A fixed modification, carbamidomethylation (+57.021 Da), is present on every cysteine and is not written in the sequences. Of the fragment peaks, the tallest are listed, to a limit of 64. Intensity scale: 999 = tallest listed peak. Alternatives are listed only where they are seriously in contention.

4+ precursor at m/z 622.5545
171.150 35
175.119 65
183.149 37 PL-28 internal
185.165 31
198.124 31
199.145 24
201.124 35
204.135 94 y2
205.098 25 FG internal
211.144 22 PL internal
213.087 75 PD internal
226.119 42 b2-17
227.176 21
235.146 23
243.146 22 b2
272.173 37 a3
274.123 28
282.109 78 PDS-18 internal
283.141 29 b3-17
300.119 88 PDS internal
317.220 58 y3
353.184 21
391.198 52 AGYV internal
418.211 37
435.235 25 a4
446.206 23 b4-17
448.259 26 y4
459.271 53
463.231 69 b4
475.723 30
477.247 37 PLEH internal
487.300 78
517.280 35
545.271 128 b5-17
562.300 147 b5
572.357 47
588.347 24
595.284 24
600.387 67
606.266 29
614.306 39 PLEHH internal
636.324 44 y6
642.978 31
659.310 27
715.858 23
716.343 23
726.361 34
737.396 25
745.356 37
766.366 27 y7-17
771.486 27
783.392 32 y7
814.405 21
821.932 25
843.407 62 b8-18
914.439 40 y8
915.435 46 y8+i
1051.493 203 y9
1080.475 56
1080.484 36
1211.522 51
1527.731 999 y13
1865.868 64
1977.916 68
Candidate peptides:
- (carb)-KAGYVPDSVPLEHHMFGMMLGK (0.70)
- K(carb)AGYVPDSVPLEHHMFGMMLGK (0.15)
Precursor neutral mass: 2486.189 Da

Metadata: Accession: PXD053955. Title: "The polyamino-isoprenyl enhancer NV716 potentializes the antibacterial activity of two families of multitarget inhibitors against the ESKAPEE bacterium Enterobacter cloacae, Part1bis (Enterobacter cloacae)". The sample was sourced from Enterobacter cloacae. Experimental condition: strain: ATCC 23355; material: cell lysate; extract: streptavidin enrichment of click-labelled proteins. The digesting enzyme was trypsin. Spectra were acquired on Q Exactive Plus. Fragments with a clear isotope pattern were recalculated as singly charged ions.